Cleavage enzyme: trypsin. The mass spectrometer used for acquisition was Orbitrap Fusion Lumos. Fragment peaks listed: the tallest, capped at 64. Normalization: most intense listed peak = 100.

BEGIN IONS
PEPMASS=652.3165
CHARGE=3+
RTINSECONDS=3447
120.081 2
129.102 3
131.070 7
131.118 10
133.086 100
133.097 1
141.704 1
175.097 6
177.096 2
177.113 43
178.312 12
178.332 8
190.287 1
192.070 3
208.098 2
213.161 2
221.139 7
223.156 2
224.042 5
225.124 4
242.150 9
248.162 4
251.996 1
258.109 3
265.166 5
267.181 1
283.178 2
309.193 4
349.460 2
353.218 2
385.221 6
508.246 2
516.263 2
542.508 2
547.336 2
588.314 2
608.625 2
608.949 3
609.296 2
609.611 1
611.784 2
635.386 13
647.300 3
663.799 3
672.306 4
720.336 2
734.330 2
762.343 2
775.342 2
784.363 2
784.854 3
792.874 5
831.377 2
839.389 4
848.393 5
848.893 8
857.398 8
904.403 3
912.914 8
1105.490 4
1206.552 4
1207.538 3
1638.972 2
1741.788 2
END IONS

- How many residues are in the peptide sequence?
  17 residues.

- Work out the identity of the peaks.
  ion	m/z
y2 +TK	248.162
y3 +H	385.221
y4 +M	516.263
y5 +M	647.300
y9	1105.490
y10 +T	1206.552
y11 2+ +H	672.306
y14 2+ +AGI	792.874
y15 2+ +E	857.398
b2 +LQ	242.150
b13 2+	720.336
y1-H2O	129.102
y11-NH3 2+	663.799
y14-NH3 2+	784.363
y15-H2O 2+	848.393
y15-NH3 2+	848.893
y16-NH3 2+	912.914
b2-NH3	225.124
internal EAG	258.109

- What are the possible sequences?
  LQEAGIHTC[Propionamide]NGLMMHTK - almost certain, 99%

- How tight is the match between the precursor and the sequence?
  +2.7 ppm, based on a calculated m/z of 652.3147.

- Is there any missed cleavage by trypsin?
  No, none.

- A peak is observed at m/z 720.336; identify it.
  mz=720.336; ion=b13 2+; description=the first 13 residues (LQEAGIHTCNGLM), charge 2+

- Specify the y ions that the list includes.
  y2, y3, y4, y5, y9, y10, y11, y14 and y15.